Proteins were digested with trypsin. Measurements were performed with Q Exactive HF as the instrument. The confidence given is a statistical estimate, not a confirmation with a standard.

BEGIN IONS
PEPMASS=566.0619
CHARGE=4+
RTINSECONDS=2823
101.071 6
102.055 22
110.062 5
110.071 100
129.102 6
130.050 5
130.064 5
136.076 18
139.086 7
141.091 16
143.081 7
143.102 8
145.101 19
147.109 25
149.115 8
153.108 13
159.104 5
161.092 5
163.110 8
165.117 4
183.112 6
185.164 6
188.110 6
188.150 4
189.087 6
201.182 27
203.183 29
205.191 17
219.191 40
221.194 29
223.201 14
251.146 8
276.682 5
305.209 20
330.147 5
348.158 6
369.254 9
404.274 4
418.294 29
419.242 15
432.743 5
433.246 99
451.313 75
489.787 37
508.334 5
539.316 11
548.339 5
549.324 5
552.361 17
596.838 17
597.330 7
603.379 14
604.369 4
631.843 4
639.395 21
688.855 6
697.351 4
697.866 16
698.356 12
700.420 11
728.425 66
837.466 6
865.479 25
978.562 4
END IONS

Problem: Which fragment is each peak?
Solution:
  451.313 y1 +K(+304.21)
  552.361 y2 +T
  276.682 y2^2
  639.395 y3 +S
  418.294 b1 +(+304.21)-L
  728.425 b3 +FY
  865.479 b4 +H
  433.246 b4^2
  978.562 b5 +I
  489.787 b5^2
  539.316 b6^2 +V
  596.838 b7^2 +D
  697.866 b9^2 +SD
  688.855 b9-18^2
  700.420 a3
  161.092 ST-28 internal
  189.087 ST internal
  102.055 imm(E)
  110.071 imm(H)
  136.076 imm(Y)
  305.209 tag ion

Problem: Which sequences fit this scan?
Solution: {"(+304.21)-LFYHIVDSDEVSTK(+304.21)": 0.99}